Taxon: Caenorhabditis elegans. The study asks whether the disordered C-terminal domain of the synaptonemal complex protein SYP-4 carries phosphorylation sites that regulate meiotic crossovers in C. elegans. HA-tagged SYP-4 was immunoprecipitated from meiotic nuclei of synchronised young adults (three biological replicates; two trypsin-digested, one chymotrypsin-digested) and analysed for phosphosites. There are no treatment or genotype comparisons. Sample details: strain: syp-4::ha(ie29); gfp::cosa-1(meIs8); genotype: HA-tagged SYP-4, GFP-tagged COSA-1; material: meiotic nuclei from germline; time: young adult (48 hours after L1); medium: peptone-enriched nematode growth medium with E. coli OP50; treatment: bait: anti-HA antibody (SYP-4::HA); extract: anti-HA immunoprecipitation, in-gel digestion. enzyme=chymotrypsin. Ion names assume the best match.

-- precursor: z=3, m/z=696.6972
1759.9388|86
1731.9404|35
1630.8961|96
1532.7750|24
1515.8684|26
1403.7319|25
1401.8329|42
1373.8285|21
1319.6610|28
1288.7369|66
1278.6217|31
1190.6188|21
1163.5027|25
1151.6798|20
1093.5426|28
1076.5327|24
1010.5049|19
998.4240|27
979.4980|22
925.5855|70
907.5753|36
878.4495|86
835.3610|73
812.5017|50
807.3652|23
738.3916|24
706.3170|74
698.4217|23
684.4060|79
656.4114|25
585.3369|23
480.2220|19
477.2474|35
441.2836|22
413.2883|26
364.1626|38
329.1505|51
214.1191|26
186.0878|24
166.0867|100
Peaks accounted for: 166.0867 (y1); 329.1505 (y2); 1163.5027 (y9); 441.2836 (b4); 585.3369 (b6); 684.4060 (b7); 812.5017 (b8); 925.5855 (b9); 1151.6798 (b11); 1288.7369 (b12); 1401.8329 (b13); 1515.8684 (b14); 1630.8961 (b15); 1759.9388 (b16); 907.5753 (b9-18); 413.2883 (a4); 656.4114 (a7); 1373.8285 (a13); 1731.9404 (a16); 214.1191 (int VN); 364.1626 (int PEH); 477.2474 (int IPEH); 480.2220 (int HIND); 706.3170 (int PEHIND)
Proposed peptides:
- KVNVSGVKIPEHINDEYF	99%
Modified residues: none
Molecular formula: C95H146N24O29
Error: +0.5 ppm
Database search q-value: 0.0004
Protein match: Large ribosomal subunit protein eL6 (rpl-6, P47991)
Residues: 128-145
Protein's organism: Caenorhabditis elegans
Observed mass: 2087.070 Da